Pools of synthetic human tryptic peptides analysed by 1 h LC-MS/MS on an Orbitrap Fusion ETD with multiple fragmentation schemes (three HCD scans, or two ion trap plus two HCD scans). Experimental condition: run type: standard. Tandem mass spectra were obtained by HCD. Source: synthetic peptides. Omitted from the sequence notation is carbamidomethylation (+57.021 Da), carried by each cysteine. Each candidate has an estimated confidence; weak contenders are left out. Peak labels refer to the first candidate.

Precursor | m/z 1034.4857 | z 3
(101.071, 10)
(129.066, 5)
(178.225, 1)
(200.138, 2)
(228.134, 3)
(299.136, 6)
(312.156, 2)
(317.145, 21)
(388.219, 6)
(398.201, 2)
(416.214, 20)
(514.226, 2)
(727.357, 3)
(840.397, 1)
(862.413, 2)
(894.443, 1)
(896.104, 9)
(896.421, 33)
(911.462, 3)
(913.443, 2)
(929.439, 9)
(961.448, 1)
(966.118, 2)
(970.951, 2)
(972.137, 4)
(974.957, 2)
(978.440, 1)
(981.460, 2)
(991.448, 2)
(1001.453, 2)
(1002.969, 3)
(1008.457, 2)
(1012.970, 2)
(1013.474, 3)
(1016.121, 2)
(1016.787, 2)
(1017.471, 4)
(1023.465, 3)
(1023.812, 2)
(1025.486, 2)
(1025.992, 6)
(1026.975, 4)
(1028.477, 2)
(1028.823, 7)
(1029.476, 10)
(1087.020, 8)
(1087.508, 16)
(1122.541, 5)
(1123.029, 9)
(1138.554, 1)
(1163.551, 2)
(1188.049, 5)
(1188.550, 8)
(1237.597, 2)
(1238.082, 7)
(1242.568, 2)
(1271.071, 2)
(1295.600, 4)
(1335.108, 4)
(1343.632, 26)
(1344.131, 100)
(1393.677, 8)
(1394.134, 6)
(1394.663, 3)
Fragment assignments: 911.46 (y8), 1163.55 (y10), 1087.02 (y18++), 1122.54 (y19++), 1237.60 (y21++), 1343.63 (y23++), 317.15 (b3), 416.21 (b4), 727.36 (b7), 929.44 (b9), 896.42 (b16++), 1188.05 (b21++), 894.44 (y8-NH3), 1335.11 (y23-NH3++), 299.14 (b3-H2O), 398.20 (b4-H2O), 840.40 (b8-H2O), 961.45 (b17-NH3++), 1029.48 (b18-H2O++), 388.22 (a4), 1028.48 (parent-H2O+++), 1028.82 (parent-NH3+++), 200.14 (int QV-CO), 228.13 (int QV), 312.16 (int VPD), 101.07 (immonium Q), 1188.55 (b21++ isotope)
Suggested sequence: TSQVPDVMAPQHDQEKFHDLAYSCLGK, 0.90
Modified residues: only the fixed ones; Calculated mass: 3100.4383 Da; Matched intensity: 47%; Backbone bonds with an ion: 10 of 26